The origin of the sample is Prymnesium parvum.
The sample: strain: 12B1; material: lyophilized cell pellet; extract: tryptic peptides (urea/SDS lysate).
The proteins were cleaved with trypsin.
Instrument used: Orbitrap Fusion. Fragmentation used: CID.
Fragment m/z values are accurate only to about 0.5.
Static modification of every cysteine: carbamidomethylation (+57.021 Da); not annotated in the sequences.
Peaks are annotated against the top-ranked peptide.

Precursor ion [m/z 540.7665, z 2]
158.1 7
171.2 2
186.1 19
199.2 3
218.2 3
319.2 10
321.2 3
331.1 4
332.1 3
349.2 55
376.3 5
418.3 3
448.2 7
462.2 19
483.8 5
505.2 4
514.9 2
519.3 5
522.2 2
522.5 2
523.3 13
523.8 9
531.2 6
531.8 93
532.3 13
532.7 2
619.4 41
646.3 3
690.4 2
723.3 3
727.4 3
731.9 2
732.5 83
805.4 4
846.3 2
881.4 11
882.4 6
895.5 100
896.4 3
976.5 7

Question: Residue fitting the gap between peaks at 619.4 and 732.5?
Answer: Between the peaks lies a gap of 113.1, matching leucine or isoleucine (L/I), for which the residue mass is 113.1.

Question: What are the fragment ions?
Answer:
y2: 218.2
y3: 319.2
y4: 376.3
y5: 505.2
y6: 619.4
y7: 732.5
y8: 895.5
y8 2+: 448.2
y9 2+: 483.8
b2: 186.1
b3: 349.2
b4: 462.2
b3-H2O: 331.1
b8-NH3: 846.3
a2: 158.1
a3: 321.2
prec-H2O 2+: 531.8
y8 13C: 896.4

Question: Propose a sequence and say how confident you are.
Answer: NAYINEGTAK, 0.99

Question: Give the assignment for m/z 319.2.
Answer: The identity of the m/z 319.2 peak is y3: the last 3 residues (TAK), charge 1+.